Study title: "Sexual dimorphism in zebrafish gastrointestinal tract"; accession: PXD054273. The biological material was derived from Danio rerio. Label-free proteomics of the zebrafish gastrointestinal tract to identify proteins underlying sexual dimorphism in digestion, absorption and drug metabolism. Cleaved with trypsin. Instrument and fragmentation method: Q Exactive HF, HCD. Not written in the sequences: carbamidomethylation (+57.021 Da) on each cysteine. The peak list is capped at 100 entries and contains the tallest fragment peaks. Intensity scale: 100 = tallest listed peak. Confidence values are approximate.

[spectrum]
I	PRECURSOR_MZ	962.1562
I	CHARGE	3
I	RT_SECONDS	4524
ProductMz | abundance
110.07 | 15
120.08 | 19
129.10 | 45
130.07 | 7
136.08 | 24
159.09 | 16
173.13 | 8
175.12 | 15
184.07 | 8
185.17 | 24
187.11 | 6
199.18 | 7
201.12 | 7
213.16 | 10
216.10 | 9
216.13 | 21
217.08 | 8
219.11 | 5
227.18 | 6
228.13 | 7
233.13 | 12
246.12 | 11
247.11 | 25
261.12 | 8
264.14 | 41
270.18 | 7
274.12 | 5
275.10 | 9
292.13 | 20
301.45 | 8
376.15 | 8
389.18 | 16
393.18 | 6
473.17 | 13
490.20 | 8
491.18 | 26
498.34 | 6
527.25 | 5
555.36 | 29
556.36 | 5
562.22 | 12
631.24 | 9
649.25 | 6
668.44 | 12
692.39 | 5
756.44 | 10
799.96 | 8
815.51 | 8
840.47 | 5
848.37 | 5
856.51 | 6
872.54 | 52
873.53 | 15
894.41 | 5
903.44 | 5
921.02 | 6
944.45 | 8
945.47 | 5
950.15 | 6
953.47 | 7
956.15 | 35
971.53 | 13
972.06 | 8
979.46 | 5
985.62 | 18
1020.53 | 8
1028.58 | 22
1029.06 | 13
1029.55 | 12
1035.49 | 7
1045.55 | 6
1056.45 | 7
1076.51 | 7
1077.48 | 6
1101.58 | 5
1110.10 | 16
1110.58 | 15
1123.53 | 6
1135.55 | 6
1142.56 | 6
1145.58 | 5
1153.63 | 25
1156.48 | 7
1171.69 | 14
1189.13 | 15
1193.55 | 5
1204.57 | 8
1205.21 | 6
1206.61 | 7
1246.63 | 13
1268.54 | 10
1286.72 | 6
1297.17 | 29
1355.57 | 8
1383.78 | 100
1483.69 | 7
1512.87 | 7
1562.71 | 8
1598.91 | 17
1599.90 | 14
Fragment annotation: 175.12 -> y1; 498.34 -> y4; 555.36 -> y5; 668.44 -> y6; 815.51 -> y7; 872.54 -> y8; 985.62 -> y9; 1171.69 -> y10; 1286.72 -> y11; 1383.78 -> y12; 692.39 -> y12++; 756.44 -> y13++; 1598.91 -> y14; 799.96 -> y14++; 856.51 -> y15++; 921.02 -> y16++; 971.53 -> y17++; 1028.58 -> y18++; 1110.10 -> y19++; 1153.63 -> y20++; 1189.13 -> y21++; 1246.63 -> y22++; 1297.17 -> y23++; 292.13 -> b2; 393.18 -> b3; 1035.49 -> b18++; 1101.58 -> y19-NH3++; 274.12 -> b2-H2O; 275.10 -> b2-NH3; 376.15 -> b3-NH3; 490.20 -> b4-H2O; 491.18 -> b4-NH3; 562.22 -> b5-NH3; 649.25 -> b6-NH3; 1268.54 -> b11-H2O; 1355.57 -> b12-H2O; 1483.69 -> b13-H2O; 848.37 -> b15-H2O++; 264.14 -> a2; 956.15 -> precursor-H2O+++; 173.13 -> int(IS-CO); 199.18 -> int(IL-CO); 201.12 -> int(IS); 216.10 -> int(NT); 216.13 -> int(SK); 217.08 -> int(TD); 227.18 -> int(IL); 120.08 -> Imm-F; 136.08 -> Imm-Y; 159.09 -> Imm-W
Putative peptide: QYTDASYNTEISKPDWLGFLGPILR, 0.99
Mods: none
Elemental formula: C133H198N32O40
Theoretical neutral mass: 2883.4443 Da
Intensity explained: 62%
Cleavages seen: 21 of 24
Source protein: ferroxidase (hephl1a, X1WD76)
Species: Danio rerio